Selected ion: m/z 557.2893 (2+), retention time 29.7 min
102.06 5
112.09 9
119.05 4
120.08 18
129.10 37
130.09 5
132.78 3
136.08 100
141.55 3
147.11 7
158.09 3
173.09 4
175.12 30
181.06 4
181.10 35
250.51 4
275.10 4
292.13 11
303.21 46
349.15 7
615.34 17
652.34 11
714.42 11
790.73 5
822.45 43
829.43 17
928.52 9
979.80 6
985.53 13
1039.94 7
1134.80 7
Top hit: YQGLSFDKR
How sure: 99%
Modified residues: none
Share of listed intensity explained: 56%
Protein: Phosphonate-transporting ATPase (TPE_0414, S5ZS69)
Observed mass: 1112.564 Da
Stretches of unproven order: Y1-Q2, S5-D7
Identified fragments: {"120.08": "imm. F", "136.08": "imm. Y", "158.09": "y1-NH3", "175.12": "y1", "275.10": "b2-NH3", "292.13": "b2", "303.21": "y2", "349.15": "b3", "652.34": "y5", "822.45": "y7"}

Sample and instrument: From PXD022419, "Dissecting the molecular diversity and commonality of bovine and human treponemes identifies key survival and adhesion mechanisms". Sample details: organism: Treponema pedis; material: cell pellet. The protease here was trypsin. Which instrument? Q Exactive.